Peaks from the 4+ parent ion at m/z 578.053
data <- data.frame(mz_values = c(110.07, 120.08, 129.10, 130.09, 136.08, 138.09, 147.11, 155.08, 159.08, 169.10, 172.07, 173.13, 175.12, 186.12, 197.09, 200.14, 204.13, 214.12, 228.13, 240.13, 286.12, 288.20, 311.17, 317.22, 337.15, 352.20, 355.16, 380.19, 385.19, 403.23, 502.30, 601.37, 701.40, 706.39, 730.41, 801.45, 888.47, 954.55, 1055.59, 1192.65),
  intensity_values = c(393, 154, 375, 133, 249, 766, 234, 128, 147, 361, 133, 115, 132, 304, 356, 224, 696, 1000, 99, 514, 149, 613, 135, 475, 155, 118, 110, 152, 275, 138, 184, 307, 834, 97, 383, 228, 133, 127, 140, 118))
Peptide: KLQAAGHLEEVDWETGEVLGK [probable]
Elemental formula: C102H161N27O34
Monoisotopic mass: 2308.1699 Da
Organism: Bacillus subtilis
Precursor neutral mass: 2308.183 Da
Labelled peaks: {"147.11": "y1", "204.13": "y2", "317.22": "y3", "352.20": "y7 2+", "706.39": "b7", "129.10": "y1-H2O", "130.09": "y1-NH3", "186.12": "y2-H2O", "110.07": "immonium H"}

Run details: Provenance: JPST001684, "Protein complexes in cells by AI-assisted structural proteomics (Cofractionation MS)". Taxonomy: Bacillus subtilis subsp. subtilis str. 168. Sample details: strain: 168. Enzyme: trypsin. Instrument of acquisition: Q Exactive.